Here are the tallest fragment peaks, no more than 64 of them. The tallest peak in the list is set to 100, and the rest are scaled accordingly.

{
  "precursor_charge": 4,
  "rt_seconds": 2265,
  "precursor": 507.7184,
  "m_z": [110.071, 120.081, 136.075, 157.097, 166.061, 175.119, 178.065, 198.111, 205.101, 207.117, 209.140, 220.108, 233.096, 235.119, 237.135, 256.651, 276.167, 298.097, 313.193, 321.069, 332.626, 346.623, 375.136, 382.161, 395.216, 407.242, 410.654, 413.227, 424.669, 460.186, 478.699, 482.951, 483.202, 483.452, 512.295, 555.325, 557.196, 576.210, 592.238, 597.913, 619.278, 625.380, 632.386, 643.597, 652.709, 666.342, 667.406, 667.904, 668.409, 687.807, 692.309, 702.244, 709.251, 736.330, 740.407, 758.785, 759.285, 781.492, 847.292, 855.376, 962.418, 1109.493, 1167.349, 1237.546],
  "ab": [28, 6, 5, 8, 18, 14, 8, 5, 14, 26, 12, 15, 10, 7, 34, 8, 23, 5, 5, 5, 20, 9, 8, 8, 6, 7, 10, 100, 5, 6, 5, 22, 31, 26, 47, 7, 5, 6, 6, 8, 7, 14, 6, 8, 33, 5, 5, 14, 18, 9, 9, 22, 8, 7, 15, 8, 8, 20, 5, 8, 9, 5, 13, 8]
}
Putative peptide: VHC[Carbamidomethyl]C[Carbamidomethyl]PHGAFC[Cysteinyl]DLVHTR (90%)
Explained intensity: 64%; Bonds covered: 14 of 15; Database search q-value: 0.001; Taxon: Homo sapiens; Measured neutral mass: 2026.844 Da
Interpreted peaks: 110.071 (Imm-H), 120.081 (Imm-F), 175.119 (y1), 198.111 (y3-H2O^2+), 207.117 (y3^2+), 209.140 (a2), 235.119 (internal PH), 237.135 (b2), 256.651 (y4^2+), 276.167 (y2), 298.097 (internal HC[Carbamidomethyl]), 313.193 (y5^2+), 321.069 (internal C[Carbamidomethyl]C[Carbamidomethyl]), 395.216 (y3-H2O), 413.227 (y3), 424.669 (b7^2+), 460.186 (b8^2+), 482.951 (y15^4+), 483.202 (y15^4+ M+1), 483.452 (y15^4+ M+2), 512.295 (y4), 557.196 (b4), 597.913 (y14^3+), 619.278 (y10^2+), 625.380 (y5), 643.597 (y15^3+), 687.807 (y11^2+), 702.244 (b11^2+), 736.330 (y12^2+), 740.407 (y6), 758.785 (b12^2+), 759.285 (b12^2+ M+1), 962.418 (y7), 1109.493 (y8), 1237.546 (y10)

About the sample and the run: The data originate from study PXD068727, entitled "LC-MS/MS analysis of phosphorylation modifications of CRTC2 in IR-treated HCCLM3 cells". The origin of the sample is Homo sapiens. Conditions of this sample: strain: HCCLM3; material: cells; treatment: ionizing irradiation; extract: CRTC2 pull-down, tryptic digest. The proteins were cleaved with trypsin. Note that the data were acquired on Orbitrap Eclipse with HCD fragmentation.